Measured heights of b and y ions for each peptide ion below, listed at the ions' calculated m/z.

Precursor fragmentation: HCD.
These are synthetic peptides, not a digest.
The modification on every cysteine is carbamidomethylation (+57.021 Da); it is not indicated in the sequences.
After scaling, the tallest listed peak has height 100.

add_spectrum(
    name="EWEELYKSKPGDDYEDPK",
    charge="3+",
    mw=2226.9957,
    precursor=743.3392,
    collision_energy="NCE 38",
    masses=[147.113, 244.166, 316.129, 445.172, 488.235, 574.214, 651.298, 766.325, 938.374, 1035.427],
    heights=[24, 100, 11, 6, 2, 3, 3, 3, 3, 10],
    annotation=["y1+", "y2+", "b2+", "b3+", "y4+", "b4+", "y5+", "y6+", "y8+", "y9+"]
)

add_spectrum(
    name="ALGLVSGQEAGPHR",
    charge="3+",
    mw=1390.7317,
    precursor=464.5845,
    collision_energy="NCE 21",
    masses=[175.119, 185.128, 205.119, 233.630, 242.150, 269.148, 312.178, 333.670, 355.234, 397.699, 409.231, 426.210, 454.302, 466.252, 469.726, 519.260, 537.289, 541.334, 575.802, 598.356, 604.313, 609.317, 660.855, 666.332, 726.414, 794.390, 851.412, 855.457, 938.444, 1037.512],
    heights=[2, 24, 1, 1, 10, 1, 1, 1, 6, 1, 2, 7, 3, 5, 33, 46, 4, 1, 7, 1, 100, 1, 2, 2, 1, 1, 2, 1, 3, 1],
    annotation=["y1+", "b2+", "y3++", "y4++", "b3+", "y5++", "y2+", "y6++", "b4+", "y7++", "y3+", "y8++", "b5+", "y4+", "y9++", "y10++", "y5+", "b6+", "y11++", "b7+", "y12++", "b13++", "y13++", "y6+", "b8+", "y7+", "y8+", "b9+", "y9+", "y10+"]
)

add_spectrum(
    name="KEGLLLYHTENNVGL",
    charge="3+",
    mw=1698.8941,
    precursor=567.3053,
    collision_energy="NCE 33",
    masses=[132.102, 189.123, 258.145, 271.171, 288.192, 315.166, 428.250, 477.774, 528.298, 541.334, 592.819, 649.841, 693.375, 706.862, 756.396, 784.907, 817.482, 954.541, 1055.588, 1184.631],
    heights=[100, 77, 6, 1, 2, 2, 9, 3, 5, 10, 12, 36, 9, 61, 6, 3, 6, 5, 2, 1],
    annotation=["y1+", "y2+", "b2+", "b5++", "y3+", "b3+", "b4+", "b8++", "b9++", "b5+", "b10++", "b11++", "y12++", "b12++", "b13++", "b14++", "b7+", "b8+", "b9+", "b10+"]
)